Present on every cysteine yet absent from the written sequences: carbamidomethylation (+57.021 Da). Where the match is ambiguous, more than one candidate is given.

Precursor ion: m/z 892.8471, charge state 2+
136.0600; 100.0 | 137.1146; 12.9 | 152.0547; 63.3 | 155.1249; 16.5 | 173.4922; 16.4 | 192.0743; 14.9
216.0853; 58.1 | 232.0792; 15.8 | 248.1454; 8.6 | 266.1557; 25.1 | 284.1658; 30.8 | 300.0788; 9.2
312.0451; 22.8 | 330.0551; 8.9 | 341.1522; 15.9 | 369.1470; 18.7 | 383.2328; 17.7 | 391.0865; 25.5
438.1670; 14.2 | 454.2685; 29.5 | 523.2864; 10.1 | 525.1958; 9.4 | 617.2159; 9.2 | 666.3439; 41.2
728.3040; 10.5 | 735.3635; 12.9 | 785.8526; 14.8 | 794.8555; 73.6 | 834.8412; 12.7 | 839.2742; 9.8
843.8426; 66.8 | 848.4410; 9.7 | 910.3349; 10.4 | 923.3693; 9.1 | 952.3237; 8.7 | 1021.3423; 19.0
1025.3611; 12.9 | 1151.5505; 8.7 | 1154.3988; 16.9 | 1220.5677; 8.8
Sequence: SSGHS(ph)SSELS(ph)PDAVEK(+8) (highly likely)
Molecular formula: C59[13C]6H107N17[15N]2O35P2 | Precursor error: +0.1 ppm | Explained intensity: 42% | Cleavages seen: 7 of 15 | Protein: Serine/arginine repetitive matrix protein 2 (SRRM2, Q9UQ35) | Protein positions: 1378-1393 | Residues whose order the peaks leave open: S1-H4, S5-L9, P11-D12
Ions assigned:
136.0600; 100.0 (?) | 137.1146; 12.9 (y1-H2O) | 152.0547; 63.3 (?) | 155.1249; 16.5 (y1) | 173.4922; 16.4 (?) | 192.0743; 14.9 (?)
216.0853; 58.1 (?) | 232.0792; 15.8 (?) | 248.1454; 8.6 (?) | 266.1557; 25.1 (y2-H2O) | 284.1658; 30.8 (y2) | 300.0788; 9.2 (?)
312.0451; 22.8 (?) | 330.0551; 8.9 (?) | 341.1522; 15.9 (a4) | 369.1470; 18.7 (b4) | 383.2328; 17.7 (y3) | 391.0865; 25.5 (?)
438.1670; 14.2 (b5-H3PO4) | 454.2685; 29.5 (y4) | 523.2864; 10.1 (?) | 525.1958; 9.4 (b6-H3PO4) | 617.2159; 9.2 (b12-H3PO4^2) | 666.3439; 41.2 (y6)
728.3040; 10.5 (y13-H3PO4^2) | 735.3635; 12.9 (y7-H3PO4) | 785.8526; 14.8 (?) | 794.8555; 73.6 (?) | 834.8412; 12.7 (?) | 839.2742; 9.8 (?)
843.8426; 66.8 (precursor-H3PO4^2) | 848.4410; 9.7 (y8-H3PO4) | 910.3349; 10.4 (?) | 923.3693; 9.1 (?) | 952.3237; 8.7 (b9) | 1021.3423; 19.0 (b10-H3PO4)
1025.3611; 12.9 (?) | 1151.5505; 8.7 (y11-H3PO4) | 1154.3988; 16.9 (?) | 1220.5677; 8.8 (?)

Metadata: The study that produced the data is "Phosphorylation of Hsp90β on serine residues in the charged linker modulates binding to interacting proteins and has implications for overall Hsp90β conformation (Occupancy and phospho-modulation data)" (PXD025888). The sample comes from Homo sapiens. Instrument | Orbitrap Fusion.